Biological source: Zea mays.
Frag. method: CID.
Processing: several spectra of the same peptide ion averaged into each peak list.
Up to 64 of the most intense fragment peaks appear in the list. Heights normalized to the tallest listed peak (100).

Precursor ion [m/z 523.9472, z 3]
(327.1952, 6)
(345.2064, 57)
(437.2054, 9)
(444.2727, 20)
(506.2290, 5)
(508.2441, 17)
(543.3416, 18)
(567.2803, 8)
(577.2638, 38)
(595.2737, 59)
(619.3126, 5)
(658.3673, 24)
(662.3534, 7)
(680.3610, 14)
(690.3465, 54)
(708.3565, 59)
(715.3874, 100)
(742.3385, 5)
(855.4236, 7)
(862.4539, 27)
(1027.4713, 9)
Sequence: LAHDASLFGDVVPTK
Match confidence: almost certain, 99%
Competing matches: none in contention
Elemental formula: C71H112N18O22
Calculated monoisotopic mass: 1568.8199 Da
Bonds covered: 9 of 14
Stretches of unproven order: L1-D4, P13-K15
What each peak is:
327.1952  y3-H2O
345.2064  y3
437.2054  b4
444.2727  y4
508.2441  b5
543.3416  y5
567.2803  a6
577.2638  b6-H2O
595.2737  b6
658.3673  y6
680.3610  a7
690.3465  b7-H2O
708.3565  b7
715.3874  y7
855.4236  b8
862.4539  y8
1027.4713  b10